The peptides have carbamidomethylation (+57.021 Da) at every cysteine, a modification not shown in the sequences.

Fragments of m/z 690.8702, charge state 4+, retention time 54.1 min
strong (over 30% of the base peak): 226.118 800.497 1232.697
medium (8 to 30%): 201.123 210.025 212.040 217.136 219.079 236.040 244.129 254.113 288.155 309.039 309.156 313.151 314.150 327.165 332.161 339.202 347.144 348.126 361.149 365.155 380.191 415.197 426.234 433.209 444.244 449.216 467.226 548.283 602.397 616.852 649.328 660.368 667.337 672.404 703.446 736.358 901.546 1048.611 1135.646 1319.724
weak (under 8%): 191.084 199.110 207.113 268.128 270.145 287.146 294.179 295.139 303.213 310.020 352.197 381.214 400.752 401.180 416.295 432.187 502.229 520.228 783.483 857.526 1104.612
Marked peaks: 303.213 = y2 +RK, 416.295 = y3 +I, 602.397 = y5 +SV, 703.446 = y6 +T, 800.497 = y7 +P, 400.752 = y7^2, 901.546 = y8 +T, 1048.611 = y9 +F, 1135.646 = y10 +S, 1232.697 = y11 +P, 616.852 = y11^2, 1319.724 = y12 +S, 660.368 = y12^2, 244.129 = b3 +GVS, 444.244 = b5 +LS, 226.118 = b3-H2O, 339.202 = b4-H2O, 426.234 = b5-H2O, 191.084 = internal-SM-CO, 201.123 = internal-SL, 219.079 = internal-SM, 270.145 = internal-SLS-H2O, 288.155 = internal-SLS, 309.156 = internal-PGPG, 313.151 = internal-PGAS, 332.161 = internal-SML, 380.191 = internal-PGPGA, 433.209 = internal-TSML, 467.226 = internal-PGPGAS
Leading candidate: GVSLSPGPGASVTSMLSPSFTPTSVIRK
Confidence: 90%
Modifications: none; Molecular formula: C121H202N32O39S; Calculated monoisotopic mass: 2759.4528 Da; Backbone bonds with an ion: 12 of 27; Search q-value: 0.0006; Protein match: Eukaryotic translation initiation factor 4E nuclear import factor 1 S homeolog isoform X1 (eif4enif1.S, A0A8J1LRY4); Organism: Xenopus laevis; Measured neutral mass: 2759.452 Da

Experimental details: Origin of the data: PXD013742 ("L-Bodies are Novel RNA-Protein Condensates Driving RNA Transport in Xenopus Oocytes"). The sample was sourced from Xenopus laevis. The sample: material: oocyte lysate, cross-linked, size-exclusion void-volume fractions; time: stage II oocyte. Peptides were produced with trypsin as the protease. Which instrument? Q Exactive.